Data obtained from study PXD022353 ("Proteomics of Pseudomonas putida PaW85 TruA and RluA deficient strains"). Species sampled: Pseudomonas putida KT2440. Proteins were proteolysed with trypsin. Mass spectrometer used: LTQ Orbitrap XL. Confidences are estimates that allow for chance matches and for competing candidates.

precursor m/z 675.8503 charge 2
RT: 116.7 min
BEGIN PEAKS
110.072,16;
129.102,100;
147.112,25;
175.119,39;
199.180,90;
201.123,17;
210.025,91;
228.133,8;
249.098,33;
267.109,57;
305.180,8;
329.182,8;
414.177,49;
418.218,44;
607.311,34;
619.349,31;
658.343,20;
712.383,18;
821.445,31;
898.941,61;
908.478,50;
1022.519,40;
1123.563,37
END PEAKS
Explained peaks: 147.11 y1+ +K, 607.31 y5+, 821.45 y7+ +TI, 908.48 y8+ +S, 1022.52 y9+ +N, 1123.56 y10+ +T, 228.13 b3+ +AGV, 329.18 b4+ +T, 129.10 y1-H2O+
Call: AGVTNSTISMIEK, probability 0.99
Elemental formula: C56H99N15O21S
Calculated mass: 1349.6861 Da
Bond coverage: 6 of 12
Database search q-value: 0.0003
Protein: DNA-binding transcriptional repressor PuuR-putrescine (puuR, Q88CB3)
Protein positions: 25-37
Taxon: Pseudomonas putida
Neutral mass: 1349.686 Da
Order taken from the database: A1-V3, T7-I8, S9-E12